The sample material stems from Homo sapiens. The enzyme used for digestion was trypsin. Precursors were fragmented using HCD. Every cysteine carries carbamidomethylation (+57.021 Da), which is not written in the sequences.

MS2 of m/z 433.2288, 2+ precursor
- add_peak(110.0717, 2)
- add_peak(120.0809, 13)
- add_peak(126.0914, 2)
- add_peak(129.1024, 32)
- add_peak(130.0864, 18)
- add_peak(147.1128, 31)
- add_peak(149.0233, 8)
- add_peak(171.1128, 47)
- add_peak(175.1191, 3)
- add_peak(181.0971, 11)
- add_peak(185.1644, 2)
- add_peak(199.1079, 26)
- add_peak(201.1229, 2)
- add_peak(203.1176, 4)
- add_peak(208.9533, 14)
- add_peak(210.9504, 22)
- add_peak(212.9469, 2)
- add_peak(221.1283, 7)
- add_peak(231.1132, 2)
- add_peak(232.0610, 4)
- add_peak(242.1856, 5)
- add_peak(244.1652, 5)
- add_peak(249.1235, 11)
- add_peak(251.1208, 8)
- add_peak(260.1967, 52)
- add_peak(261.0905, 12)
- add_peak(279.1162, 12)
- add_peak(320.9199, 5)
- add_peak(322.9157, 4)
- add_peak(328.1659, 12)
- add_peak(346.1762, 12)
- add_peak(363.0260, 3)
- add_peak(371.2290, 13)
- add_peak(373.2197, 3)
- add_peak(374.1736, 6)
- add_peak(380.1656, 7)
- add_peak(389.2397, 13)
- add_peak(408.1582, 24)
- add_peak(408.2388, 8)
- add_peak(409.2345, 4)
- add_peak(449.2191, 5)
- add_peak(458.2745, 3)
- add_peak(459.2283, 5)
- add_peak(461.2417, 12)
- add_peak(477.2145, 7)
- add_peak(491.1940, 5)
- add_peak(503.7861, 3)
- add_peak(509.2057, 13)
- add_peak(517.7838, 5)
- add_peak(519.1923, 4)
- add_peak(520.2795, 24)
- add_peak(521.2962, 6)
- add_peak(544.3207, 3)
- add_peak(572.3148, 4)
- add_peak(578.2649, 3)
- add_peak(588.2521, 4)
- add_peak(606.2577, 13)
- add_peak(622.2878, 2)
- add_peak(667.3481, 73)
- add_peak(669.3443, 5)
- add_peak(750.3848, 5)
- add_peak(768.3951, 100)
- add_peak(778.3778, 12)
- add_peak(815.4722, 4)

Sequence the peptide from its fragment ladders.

Precursor neutral mass is 864.443 Da (m/z 433.2288, charge state 2+).

y series, read from the C-terminus, beginning at water plus a proton (19.018):
y1 147.1128: +128.0950 = K
y2 260.1967: +113.0839 = L/I
y3 389.2397: +129.0430 = E
y4 520.2795: +131.0398 = M
y5 667.3481: +147.0686 = F
y6 768.3951: +101.0470 = T
Subtract the last y ion from the whole peptide (MH+): 97.06 = P

Reading from the N-terminal end, the b series starts at a proton (1.007):
b2 199.1079: +198.1006 = maybe P + T; order not shown
b3 346.1762: +147.0683 = F
b4 477.2145: +131.0383 = M
b5 606.2577: +129.0432 = E
How far from the last b ion to MH+ minus water? 241.18 = maybe K + L/I; order not shown

The match is the peptide PTFMELK. Its calculated mass is 864.442 Da. The steps do not tell L from I, so the letters chosen there are not shown by the ladders.

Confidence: secure, 99%
Marked peaks:
768.3951 → y6
667.3481 → y5
260.1967 → y2
171.1128 → a2
129.1024 → y1-18
147.1128 → y1
199.1079 → b2
408.1582 → internal FME
520.2795 → y4
130.0864 → y1-17
389.2397 → y3
371.2290 → y3-18
509.2057 → internal TFME
120.0809 → imm(F)
606.2577 → b5
279.1162 → internal FM
328.1659 → b3-18
346.1762 → b3
261.0905 → internal ME
181.0971 → b2-18
249.1235 → internal TF
251.1208 → internal FM-28
380.1656 → internal TFM
221.1283 → internal TF-28
477.2145 → b4
374.1736 → internal MEL
750.3848 → y6-18
242.1856 → y2-18
449.2191 → a4
588.2521 → b5-18
578.2649 → a5
231.1132 → internal TF-18